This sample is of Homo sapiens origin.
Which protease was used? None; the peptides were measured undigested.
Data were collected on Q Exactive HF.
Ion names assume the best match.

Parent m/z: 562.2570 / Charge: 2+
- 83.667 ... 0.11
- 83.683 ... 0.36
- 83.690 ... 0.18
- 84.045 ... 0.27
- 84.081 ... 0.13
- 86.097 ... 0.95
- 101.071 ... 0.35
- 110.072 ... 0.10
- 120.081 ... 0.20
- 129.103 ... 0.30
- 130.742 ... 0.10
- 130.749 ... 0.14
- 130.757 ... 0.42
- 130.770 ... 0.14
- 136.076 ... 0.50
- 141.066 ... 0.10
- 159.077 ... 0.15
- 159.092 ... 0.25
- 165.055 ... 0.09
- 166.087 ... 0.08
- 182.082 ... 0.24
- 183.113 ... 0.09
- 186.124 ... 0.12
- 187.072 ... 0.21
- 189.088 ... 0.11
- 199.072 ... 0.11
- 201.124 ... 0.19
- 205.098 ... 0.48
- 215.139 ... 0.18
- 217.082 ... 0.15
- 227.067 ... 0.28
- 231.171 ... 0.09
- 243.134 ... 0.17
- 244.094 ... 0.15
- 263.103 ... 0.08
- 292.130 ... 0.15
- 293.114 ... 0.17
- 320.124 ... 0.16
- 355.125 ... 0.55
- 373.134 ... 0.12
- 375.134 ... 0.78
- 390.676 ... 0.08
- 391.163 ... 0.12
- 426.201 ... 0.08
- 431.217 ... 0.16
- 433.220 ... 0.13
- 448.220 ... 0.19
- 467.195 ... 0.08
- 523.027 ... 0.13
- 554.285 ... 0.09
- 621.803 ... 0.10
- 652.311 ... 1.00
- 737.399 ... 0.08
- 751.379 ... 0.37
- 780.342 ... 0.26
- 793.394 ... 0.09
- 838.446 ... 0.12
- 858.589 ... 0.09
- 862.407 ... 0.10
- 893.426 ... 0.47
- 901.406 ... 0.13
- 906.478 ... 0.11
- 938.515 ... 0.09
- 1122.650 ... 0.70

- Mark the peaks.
  205.098: y1+, 320.124: y2+, 467.195: y3+, 652.311: y5+, 751.379: y6+, 373.134: b3+, 862.407: y7-NH3+, 431.217: y7-H2O++, 227.067: b2-H2O+, 355.125: b3-H2O+, 901.406: b8-H2O+, 217.082: a2+, 448.220: internal-GKFD, 84.045: imm(E-H2O), 84.081: imm(K-NH3), 101.071: imm(Q), 120.081: imm(F), 159.092: imm(W)

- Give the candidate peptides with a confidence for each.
  EDQVGKFDW - secure, 99%

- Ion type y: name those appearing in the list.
  y1, y2, y3, y5 and y6.

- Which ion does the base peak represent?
  mz=652.311; ion=y5+; description=the last 5 residues (GKFDW), charge 1+

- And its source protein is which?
  ER membrane protein complex subunit 1 (EMC1, Q8N766), residues 24 to 32.

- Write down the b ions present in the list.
  b3.